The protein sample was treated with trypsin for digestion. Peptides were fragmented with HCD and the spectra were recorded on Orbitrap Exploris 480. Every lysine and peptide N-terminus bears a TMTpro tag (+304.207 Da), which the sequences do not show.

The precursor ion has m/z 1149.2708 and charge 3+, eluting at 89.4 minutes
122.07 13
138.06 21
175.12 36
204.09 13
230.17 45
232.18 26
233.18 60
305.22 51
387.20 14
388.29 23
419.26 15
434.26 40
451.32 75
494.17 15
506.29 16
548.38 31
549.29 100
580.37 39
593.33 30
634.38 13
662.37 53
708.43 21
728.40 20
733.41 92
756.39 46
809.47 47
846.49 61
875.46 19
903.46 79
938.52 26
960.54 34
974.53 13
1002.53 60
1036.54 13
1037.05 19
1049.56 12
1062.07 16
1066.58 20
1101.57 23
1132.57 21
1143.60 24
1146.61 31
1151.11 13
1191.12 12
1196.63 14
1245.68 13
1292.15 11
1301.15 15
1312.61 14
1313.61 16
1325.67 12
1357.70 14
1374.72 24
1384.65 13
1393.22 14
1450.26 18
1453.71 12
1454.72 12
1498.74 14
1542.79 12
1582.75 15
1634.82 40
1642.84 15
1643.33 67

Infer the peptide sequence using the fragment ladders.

Neutral mass 3444.791 Da (precursor m/z 1149.2708, 3+).

Take water plus a proton (19.018) as the start and read the y series from the C-terminus:
y1 451.32: +432.30 = K(+304.21)
y2 580.37: +129.05 = E
y3 708.43: +128.06 = Q
y4 809.47: +101.04 = T
y5 938.52: +129.05 = E
y6 1066.58: +128.06 = Q
y 1453.71: +387.13 = unidentified residues
y 1582.75: +129.04 = E
MH+ exceeds the last y ion by 1863.05, corresponding to unidentified residues

With a proton (1.007) as the starting point, the b ladder from the N-terminus reads:
b1 434.26: +433.25 = E with the terminal +304.21
b2 549.29: +115.03 = D
b3 662.37: +113.08 = L/I
b4 733.41: +71.04 = A
b5 846.49: +113.08 = L/I
b6 960.54: +114.05 = N
b 1146.61: +186.07 = possibly W, or A + D, or E + G (order not shown)
b 1245.68: +99.07 = V
b 1374.72: +129.04 = E

Across the two ladders, b 1374.72 to the complement of y 1582.75: 489.34 = possibly G + K(+304.21) (order not shown)

From these steps alone: EDLALN[gap 186.07]VE[gap 489.34]E[gap 387.13]QETQEK. L stands for leucine or isoleucine, which have the same mass.

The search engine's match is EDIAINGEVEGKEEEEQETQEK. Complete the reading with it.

The gap of 186.07 is GE, calculated 186.064.
The gap of 489.34 is GK(+304.21), calculated 489.324.
The gap of 387.13 is EEE, calculated 387.128.
The whole peptide comes to 3444.757 Da, against 3444.791 measured.

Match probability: 0.99
Explained peaks: tag ion 305.22, b1+ 434.26, y1+ 451.32, b2+ 549.29, y2+ 580.37, a3+ 634.38, b3+ 662.37, y3+ 708.43, b4+ 733.41, y4+ 809.47, b5+ 846.49, y5+ 938.52, b6+ 960.54, y12++ 1036.54, y12++ isotope 1037.05, y6-NH3+ 1049.56, y6+ 1066.58, prec-NH3+++ 1143.60, b8+ 1146.61, b9+ 1245.68, y17-NH3++ 1292.15, b10-NH3+ 1357.70, b10+ 1374.72, y9+ 1453.71, y9+ isotope 1454.72, y10+ 1582.75